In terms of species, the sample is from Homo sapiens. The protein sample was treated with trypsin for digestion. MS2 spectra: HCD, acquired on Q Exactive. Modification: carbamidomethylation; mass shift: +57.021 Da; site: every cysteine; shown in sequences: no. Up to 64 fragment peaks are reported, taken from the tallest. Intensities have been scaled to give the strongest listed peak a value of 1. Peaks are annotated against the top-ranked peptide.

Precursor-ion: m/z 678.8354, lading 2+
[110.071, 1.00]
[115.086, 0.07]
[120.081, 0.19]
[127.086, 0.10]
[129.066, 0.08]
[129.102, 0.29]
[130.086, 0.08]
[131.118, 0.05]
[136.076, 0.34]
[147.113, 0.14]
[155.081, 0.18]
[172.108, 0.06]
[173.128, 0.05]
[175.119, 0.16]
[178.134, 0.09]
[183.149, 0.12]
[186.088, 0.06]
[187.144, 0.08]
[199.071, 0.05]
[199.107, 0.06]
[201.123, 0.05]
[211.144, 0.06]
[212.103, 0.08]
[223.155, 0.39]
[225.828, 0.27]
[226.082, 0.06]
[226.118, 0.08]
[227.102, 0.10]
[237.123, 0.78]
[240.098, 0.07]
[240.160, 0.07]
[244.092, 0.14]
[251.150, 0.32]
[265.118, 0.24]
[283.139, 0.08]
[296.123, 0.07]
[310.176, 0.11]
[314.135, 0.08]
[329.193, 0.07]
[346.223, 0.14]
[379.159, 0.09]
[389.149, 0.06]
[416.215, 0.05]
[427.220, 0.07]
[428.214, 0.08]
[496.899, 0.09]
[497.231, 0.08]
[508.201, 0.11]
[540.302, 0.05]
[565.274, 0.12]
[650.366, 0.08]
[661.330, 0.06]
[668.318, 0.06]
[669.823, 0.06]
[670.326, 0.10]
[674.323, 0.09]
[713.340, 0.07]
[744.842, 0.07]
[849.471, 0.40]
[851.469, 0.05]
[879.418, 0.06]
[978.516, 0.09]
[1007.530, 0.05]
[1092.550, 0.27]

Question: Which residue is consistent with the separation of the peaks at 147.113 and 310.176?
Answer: The interval measures 163.063 and matches tyrosine (Y), residue mass 163.063.

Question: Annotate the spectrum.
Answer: y1 +K 147.113, y2 +Y 310.176, y7 849.471, y8 +E 978.516, y9 +N 1092.550, b2 +TY 265.118, b3 +N 379.159, b4 +E 508.201, y1-H2O 129.102, y1-NH3 130.086, a2 237.123, parent-H2O 2+ 669.823, parent-NH3 2+ 670.326, PES-H2O internal 296.123, PES internal 314.135, PESL internal 427.220, PESLI internal 540.302, imm Y 136.076

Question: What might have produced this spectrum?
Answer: TYNEPESLIYK
Estimated probability: 0.99
Alternatives: none found

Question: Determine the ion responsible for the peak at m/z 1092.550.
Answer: Assignment for m/z 1092.550: y9, i.e. the last 9 residues (NEPESLIYK), charge 1+.

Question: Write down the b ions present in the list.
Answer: b2, b3 and b4.

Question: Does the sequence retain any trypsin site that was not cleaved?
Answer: It has none.

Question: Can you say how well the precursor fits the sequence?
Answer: The m/z should be 678.8377 in theory, so the error is -3.4 ppm.